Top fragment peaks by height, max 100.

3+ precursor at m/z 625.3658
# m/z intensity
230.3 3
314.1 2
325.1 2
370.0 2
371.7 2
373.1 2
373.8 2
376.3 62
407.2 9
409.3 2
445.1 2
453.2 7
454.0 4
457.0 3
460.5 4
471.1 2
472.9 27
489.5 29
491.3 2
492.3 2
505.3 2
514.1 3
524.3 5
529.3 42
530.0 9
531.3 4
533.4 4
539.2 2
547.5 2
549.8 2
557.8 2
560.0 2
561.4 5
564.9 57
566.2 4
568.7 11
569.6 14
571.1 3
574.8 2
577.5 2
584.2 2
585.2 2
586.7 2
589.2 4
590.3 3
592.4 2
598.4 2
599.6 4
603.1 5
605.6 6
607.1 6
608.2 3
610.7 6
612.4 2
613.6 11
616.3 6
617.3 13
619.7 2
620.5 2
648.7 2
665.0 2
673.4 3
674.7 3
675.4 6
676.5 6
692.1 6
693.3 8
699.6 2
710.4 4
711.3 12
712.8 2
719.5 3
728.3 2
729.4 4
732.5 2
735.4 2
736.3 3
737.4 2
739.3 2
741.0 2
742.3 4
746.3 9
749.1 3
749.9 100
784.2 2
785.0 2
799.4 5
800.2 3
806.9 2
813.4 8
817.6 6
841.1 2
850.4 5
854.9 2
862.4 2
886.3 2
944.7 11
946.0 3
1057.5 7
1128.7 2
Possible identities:
1) [TMT6plex]-AAAADLAMLAEQLK[TMT6plex], probability 99%
Mods: a TMT 6/10/11-plex tag on the N-terminus and a TMT 6/10/11-plex tag on K14; Matched intensity: 56%; Bonds covered: 8 of 13; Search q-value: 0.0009; Source protein: Ubiquitin-like modifier-activating enzyme 5 (PAPYR_6723, A0ABQ8ULP4); Location: 2768-2781; Species: Paratrimastix pyriformis; Termini: one end was not made by the enzyme; Residues the ladder does not order: A1-L6
Peak identities:
- 376.3: y1
- 407.2: b7²⁺
- 472.9: b8²⁺
- 489.5: y2
- 529.3: b9²⁺
- 564.9: b10²⁺
- 617.3: y3
- 742.3: b6
- 746.3: y4
- 749.9: b13²⁺
- 813.4: b7
- 817.6: y5
- 944.7: b8
- 1057.5: b9
- 1128.7: b10

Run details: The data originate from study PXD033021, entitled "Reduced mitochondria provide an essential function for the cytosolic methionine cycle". Material from Paratrimastix pyriformis was analysed. Conditions of this sample: material: cells; tmt channels: differential centrifugation subcellular fractions (LOPIT). The enzyme used for digestion was trypsin. Precursors were fragmented using CID; instrument: Orbitrap Fusion. Expect fragment mass errors of up to 0.5 m/z.